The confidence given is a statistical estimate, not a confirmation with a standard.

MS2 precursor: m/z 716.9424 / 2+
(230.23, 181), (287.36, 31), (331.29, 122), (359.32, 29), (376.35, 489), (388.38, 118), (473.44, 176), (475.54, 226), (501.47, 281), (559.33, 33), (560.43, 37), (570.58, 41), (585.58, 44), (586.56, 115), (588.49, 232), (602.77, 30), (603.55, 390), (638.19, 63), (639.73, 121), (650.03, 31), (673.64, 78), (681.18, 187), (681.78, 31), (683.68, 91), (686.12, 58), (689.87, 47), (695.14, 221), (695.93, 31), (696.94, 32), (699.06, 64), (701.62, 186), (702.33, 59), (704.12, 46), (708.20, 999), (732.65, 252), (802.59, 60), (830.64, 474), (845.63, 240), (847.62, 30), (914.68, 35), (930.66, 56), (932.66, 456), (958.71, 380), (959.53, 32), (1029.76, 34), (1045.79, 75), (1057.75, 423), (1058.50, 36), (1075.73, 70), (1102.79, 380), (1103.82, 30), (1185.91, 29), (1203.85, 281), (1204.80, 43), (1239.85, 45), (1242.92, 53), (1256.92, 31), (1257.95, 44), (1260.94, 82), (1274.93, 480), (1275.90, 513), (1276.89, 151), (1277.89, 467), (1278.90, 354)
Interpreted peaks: 376.35 (y1 +K[+229.1629]), 475.54 (y2 +V), 603.55 (y3 +Q), 732.65 (y4 +E), 845.63 (y5 +L), 932.66 (y6 +S), 1045.79 (y7 +L), 1102.79 (y8 +G), 331.29 (b1 +[+229.1629]-T), 388.38 (b2 +G), 501.47 (b3 +L), 588.49 (b4 +S), 701.62 (b5 +L), 830.64 (b6 +E), 958.71 (b7 +Q), 1057.75 (b8 +V), 359.32 (y1-NH3), 585.58 (y3-H2O), 586.56 (y3-NH3), 914.68 (y6-H2O), 570.58 (b4-H2O), 683.68 (b5-H2O), 473.44 (a3), 673.64 (a5), 802.59 (a6), 930.66 (a7), 1029.76 (a8), 708.20 (precursor-H2O(2+)), 959.53 (b7 M+1), 1103.82 (y8 M+1)
Possible sequences:
  [+229.1629]-TGLSLEQVK[+229.1629] (confidence 0.99)
Mods: a TMT 6/10/11-plex tag on the N-terminus and a TMT 6/10/11-plex tag on K9; Calculated monoisotopic mass: 1431.8703 Da; Precursor mass error: -0.0 ppm; Matched intensity: 62%; Bonds covered: 8 of 8; Protein: Sarcoplasmic/endoplasmic reticulum calcium ATPase 2 (Atp2a2, O55143); Protein positions: 22-30; Protein's organism: Mus musculus; Precursor neutral mass: 1431.870 Da; Cleavage: one end was not made by the enzyme; Order not fixed by the main ion series: none

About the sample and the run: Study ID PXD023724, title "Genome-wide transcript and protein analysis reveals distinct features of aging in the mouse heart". Taxon: Mus musculus. Experimental condition: strain: Diversity Outbred; material: heart; mixed in run: 10 mice of ages 6, 12 and 18 months, both sexes. The peptides result from digestion with trypsin. Instrument and fragmentation method: Orbitrap Fusion, CID. Fragment masses are of low resolution, good to about 0.5 m/z.